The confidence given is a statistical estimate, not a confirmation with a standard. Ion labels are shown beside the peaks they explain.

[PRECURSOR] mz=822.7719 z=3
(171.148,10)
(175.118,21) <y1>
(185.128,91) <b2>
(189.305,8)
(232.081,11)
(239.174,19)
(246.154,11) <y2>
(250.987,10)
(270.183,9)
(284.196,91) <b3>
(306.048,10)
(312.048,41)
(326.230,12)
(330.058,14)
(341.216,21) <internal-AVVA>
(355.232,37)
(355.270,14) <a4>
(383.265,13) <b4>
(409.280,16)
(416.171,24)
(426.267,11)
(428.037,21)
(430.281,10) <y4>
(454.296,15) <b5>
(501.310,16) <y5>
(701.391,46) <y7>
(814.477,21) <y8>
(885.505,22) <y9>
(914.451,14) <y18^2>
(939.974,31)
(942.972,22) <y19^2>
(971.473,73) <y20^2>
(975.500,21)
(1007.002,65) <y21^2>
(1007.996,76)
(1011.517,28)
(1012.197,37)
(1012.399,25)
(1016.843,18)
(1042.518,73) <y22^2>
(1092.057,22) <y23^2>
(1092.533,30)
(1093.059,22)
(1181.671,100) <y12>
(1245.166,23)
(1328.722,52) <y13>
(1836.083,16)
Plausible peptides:
1) LAVVAAGGTGGHM[Oxidation]FPAQALAEALAAR (0.99)
Mods: oxidation on M13 | Monoisotopic mass: 2465.2849 Da | Error: +3.6 ppm | Bond coverage: 16 of 25 | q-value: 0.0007 | From protein: UDP-N-acetylglucosamine--N-acetylmuramyl-(pentapeptide) pyrophosphoryl-undecaprenol N-acetylglucosamine transferase (murG, B8H091)

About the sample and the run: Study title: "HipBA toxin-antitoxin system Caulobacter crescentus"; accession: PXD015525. Derived from Caulobacter vibrioides NA1000. Recorded for this sample: strain: NA1000; material: cells; genotype: wild type; time: exponential phase; medium: PYE; extract: SCX fraction, IMAC phosphopeptide enrichment. Cleaved with trypsin. Precursors were fragmented using HCD; instrument: Q Exactive.